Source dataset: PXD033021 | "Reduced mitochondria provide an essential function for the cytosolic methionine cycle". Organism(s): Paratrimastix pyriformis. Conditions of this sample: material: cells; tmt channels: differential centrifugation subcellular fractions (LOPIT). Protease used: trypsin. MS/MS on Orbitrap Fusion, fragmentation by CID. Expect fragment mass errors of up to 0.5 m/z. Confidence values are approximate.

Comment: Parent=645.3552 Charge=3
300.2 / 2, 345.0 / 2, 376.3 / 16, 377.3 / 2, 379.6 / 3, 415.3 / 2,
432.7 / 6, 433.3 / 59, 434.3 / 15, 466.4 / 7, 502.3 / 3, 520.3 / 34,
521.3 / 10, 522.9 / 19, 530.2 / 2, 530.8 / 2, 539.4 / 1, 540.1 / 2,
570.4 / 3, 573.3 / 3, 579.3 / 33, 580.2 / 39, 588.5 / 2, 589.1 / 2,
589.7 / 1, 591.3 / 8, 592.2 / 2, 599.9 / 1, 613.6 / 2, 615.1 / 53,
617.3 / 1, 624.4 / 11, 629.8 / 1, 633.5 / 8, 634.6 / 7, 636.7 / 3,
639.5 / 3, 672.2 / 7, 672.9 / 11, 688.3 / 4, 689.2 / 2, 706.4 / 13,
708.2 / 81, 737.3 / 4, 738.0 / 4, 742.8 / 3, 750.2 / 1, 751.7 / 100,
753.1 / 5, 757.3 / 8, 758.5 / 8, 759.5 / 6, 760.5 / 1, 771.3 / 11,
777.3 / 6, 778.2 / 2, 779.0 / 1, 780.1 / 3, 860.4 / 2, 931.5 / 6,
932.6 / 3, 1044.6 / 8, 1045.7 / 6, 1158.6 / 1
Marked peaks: b13^2 at 751.7 | b12^2 at 708.2 | y2 at 433.3 | b10^2 at 615.1 | y3 at 520.3 | b9^2 at 579.3 | b8^2 at 522.9 | y1 at 376.3 | y2 isotope at 434.3 | y5 at 706.4 | b14-H2O^2 or b14-NH3^2 at 771.3 | y3 isotope at 521.3 | y4 at 591.3 | b8 at 1044.6 | b7^2 at 466.4 | y6 at 777.3 | b7 at 931.5 | b8 isotope at 1045.7 | b14^2 at 780.1 | b7 isotope at 932.6 | y4-H2O at 573.3 | b9-H2O^2 at 570.4 | y1 isotope at 377.3 | y2-H2O at 415.3 | y6 isotope at 778.2 | y4 isotope at 592.2
Best candidate: (tmt)-ALDSDEALLADASGK(tmt)
Assignment confidence: almost certain, 99%
Elemental formula: C77[13C]8H142N18[15N]2O30
Calculated monoisotopic mass: 1933.0410 Da
Mass error: +1.4 ppm
Cleavages seen: 8 of 14
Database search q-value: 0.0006
Protein match: Nicotinic receptor-associated protein 1 (PAPYR_5634, A0ABQ8ULT5)
Location: 412-426
Organism: Paratrimastix pyriformis
Neutral mass: 1933.044 Da